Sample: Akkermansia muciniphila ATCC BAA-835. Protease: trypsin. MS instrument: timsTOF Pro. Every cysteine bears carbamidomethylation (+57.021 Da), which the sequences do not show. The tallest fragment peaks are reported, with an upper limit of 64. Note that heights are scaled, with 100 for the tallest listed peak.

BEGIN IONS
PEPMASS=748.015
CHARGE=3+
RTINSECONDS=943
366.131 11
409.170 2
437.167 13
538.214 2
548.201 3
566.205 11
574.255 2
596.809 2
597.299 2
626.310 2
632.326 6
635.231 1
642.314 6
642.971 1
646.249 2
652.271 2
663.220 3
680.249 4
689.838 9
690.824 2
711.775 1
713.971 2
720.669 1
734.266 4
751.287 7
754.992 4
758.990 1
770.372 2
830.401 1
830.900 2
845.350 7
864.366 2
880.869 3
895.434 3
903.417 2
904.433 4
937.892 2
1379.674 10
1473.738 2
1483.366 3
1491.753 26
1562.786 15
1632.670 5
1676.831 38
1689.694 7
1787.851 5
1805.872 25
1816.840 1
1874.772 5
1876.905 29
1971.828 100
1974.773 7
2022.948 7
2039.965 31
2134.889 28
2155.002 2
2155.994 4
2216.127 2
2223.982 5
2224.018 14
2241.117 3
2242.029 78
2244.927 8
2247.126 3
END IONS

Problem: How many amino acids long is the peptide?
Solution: 21 residues in total.

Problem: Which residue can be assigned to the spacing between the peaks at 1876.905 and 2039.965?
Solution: Gap of 163.060 observed, consistent with residue mass 163.063 for tyrosine (Y).

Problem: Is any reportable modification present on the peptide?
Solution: None.

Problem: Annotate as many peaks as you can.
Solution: 642.31 y6, 770.37 y7 +Q, 596.81 y11²⁺, 632.33 y12²⁺ +A, 689.84 y13²⁺ +D, 1491.75 y14 +I, 1562.79 y15 +A, 1676.83 y16 +N, 1805.87 y17 +E, 1876.91 y18 +A, 626.31 y18³⁺, 2039.97 y19 +Y, 2155.00 y20 +D, 366.13 b3 +SDY, 437.17 b4 +A, 566.21 b5 +E, 680.25 b6 +N, 751.29 b7 +A, 864.37 b8 +I, 1473.74 y14-H2O, 830.40 y16-NH3²⁺, 1787.85 y17-H2O, 2022.95 y19-NH3, 548.20 b5-H2O, 663.22 b6-NH3, 734.27 b7-NH3, 409.17 a4, 538.21 a5, 2242.03 precursor, 830.90 y16-NH3²⁺ M+1, 2155.99 y20 M+1

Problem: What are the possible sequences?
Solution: SDYAENAIDATIAHQPSPGER, probability 99%